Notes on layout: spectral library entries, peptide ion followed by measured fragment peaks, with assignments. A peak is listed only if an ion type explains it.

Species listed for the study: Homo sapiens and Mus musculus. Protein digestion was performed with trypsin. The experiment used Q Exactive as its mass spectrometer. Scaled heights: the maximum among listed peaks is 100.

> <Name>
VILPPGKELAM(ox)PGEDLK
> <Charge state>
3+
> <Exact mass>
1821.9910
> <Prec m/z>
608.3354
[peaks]
  102.055 (7) imm E
  104.053 (9) imm M
  129.102 (32) y1-H2O
  130.086 (12) y1-NH3
  147.112 (25) y1
  155.081 (6) int(PG)
  183.149 (18) int(LP-CO)
  185.164 (100) a2
  199.180 (6) int(IL-CO)
  211.143 (15) int(LP)
  213.159 (97) b2
  227.175 (5) int(IL)
  260.196 (37) y2
  283.175 (7) int(PGK)
  326.243 (7) b3
  375.223 (5) y3
  399.149 (13) int(PGED)
  499.923 (21) y14³⁺
  658.340 (33) y6
  668.857 (9) y13-CH4SO²⁺
  700.857 (32) y13²⁺
  717.381 (49) y14-CH4SO²⁺
  741.375 (7) y7-CH4SO
  749.382 (57) y14²⁺
  876.417 (6) y8
  989.487 (3) y9
  1400.704 (6) y13
Conf.: very strong

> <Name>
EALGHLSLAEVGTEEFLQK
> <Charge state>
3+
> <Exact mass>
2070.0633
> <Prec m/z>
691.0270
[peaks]
  101.071 (13) imm Q
  102.055 (62) a1
  110.071 (26) imm H
  120.081 (100) imm F
  129.102 (72) y1-H2O
  130.086 (11) y1-NH3
  147.113 (45) y1
  201.087 (11) b2
  257.160 (10) y2-H2O
  258.144 (33) y2-NH3
  275.173 (14) y2
  535.324 (12) y4
  708.368 (11) b7
  793.409 (27) y6
  803.439 (11) b8-H2O
  874.483 (11) b9-H2O
  892.477 (11) b9
  893.482 (11) b9 iso1
  894.453 (29) y7
  933.464 (22) y8-H2O
  951.470 (54) y8
  1021.521 (41) b10
Conf.: very strong